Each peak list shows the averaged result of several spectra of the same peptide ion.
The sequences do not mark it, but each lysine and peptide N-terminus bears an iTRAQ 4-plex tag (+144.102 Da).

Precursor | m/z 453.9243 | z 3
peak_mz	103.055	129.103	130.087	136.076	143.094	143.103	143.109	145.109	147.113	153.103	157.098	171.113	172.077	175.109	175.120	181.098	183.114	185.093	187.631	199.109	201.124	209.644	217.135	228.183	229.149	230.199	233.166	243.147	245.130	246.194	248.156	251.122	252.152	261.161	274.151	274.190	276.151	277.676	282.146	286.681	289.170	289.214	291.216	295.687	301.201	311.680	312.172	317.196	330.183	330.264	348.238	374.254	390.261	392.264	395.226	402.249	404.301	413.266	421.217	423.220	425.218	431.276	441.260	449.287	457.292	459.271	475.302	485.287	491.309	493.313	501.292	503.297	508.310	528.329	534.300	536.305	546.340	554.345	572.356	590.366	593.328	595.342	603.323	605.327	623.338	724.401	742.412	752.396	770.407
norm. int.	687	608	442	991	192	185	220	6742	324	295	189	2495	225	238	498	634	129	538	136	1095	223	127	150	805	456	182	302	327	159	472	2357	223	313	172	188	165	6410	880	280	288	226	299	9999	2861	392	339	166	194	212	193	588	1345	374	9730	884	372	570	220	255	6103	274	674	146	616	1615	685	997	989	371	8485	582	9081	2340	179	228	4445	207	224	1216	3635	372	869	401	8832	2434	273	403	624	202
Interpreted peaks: y1 +K = 291.216; y2 +T = 392.264; y3 +T = 493.313; y4 +P = 590.366; y4(2+) = 295.687; b1 +M = 276.151; b2 +F = 423.220; b3 +L = 536.305; b4 +S = 623.338; b5 +F = 770.407; y1-NH3 = 274.190; y2-H2O = 374.254; y2-H2O(2+) = 187.631; y3-H2O = 475.302; y4-H2O = 572.356; y4-H2O(2+) = 286.681; y8-NH3(2+) = 534.300; b4-H2O = 605.327; b5-H2O = 752.396; a1 = 248.156; a2 = 395.226; a3 = 508.310; a4 = 595.342; a5 = 742.412; internal PT-CO = 171.113; internal PT-H2O = 181.098; internal LS-H2O = 183.114; internal PT = 199.109; internal LS = 201.124; internal FP-CO = 217.135; internal FL-CO = 233.166; internal FP = 245.130; internal FL = 261.161; whole tag = 145.109
Assignment: MFLSFPTTK, probability 0.99
Modifications: only the fixed ones
Elemental formula: C59[13C]6H102N12[15N]2O15S
Explained intensity: 74%
Cleavages seen: 8 of 8
Order not fixed by the main ion series: none

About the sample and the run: The sample was taken from Plasmodium falciparum. Fragmentation | HCD.